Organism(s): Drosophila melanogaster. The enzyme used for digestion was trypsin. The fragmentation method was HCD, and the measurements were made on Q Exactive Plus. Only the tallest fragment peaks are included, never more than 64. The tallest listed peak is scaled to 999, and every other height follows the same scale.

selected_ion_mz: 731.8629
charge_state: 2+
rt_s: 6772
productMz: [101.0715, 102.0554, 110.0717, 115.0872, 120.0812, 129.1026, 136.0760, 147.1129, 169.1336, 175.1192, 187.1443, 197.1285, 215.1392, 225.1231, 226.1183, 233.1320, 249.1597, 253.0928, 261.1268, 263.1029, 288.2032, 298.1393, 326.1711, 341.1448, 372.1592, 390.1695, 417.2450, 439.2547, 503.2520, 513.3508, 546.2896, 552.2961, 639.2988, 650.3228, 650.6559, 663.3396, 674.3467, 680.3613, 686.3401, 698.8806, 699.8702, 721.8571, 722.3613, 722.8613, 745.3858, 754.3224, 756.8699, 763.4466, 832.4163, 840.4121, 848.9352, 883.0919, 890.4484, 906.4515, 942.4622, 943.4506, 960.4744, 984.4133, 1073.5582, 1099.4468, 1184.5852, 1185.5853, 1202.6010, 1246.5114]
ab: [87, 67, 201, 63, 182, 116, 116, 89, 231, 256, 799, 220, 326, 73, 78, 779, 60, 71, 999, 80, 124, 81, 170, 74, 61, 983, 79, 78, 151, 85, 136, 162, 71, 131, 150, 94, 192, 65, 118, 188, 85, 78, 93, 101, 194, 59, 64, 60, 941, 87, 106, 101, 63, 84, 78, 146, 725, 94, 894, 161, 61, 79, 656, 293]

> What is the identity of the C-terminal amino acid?
Arginine, written R.

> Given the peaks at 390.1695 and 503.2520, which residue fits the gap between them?
Peak-to-peak difference 113.0825; matches leucine or isoleucine (L/I), residue mass 113.0841.

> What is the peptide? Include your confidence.
1) M(ox)LELQSAQEELR	99%

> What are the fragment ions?
175.1192 -> y1, 288.2032 -> y2, 417.2450 -> y3, 546.2896 -> y4, 674.3467 -> y5, 745.3858 -> y6, 832.4163 -> y7, 960.4744 -> y8, 1073.5582 -> y9, 1202.6010 -> y10, 261.1268 -> b2, 390.1695 -> b3, 503.2520 -> b4, 942.4622 -> y8-H2O, 943.4506 -> y8-NH3, 1184.5852 -> y10-H2O, 1185.5853 -> y10-NH3, 197.1285 -> b2-CH4SO, 326.1711 -> b3-CH4SO, 372.1592 -> b3-H2O, 439.2547 -> b4-CH4SO, 233.1320 -> a2, 699.8702 -> prec-CH4SO²⁺, 722.8613 -> prec-H2O²⁺, 101.0715 -> immonium Q, 102.0554 -> immonium E

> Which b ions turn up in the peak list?
b2, b3 and b4.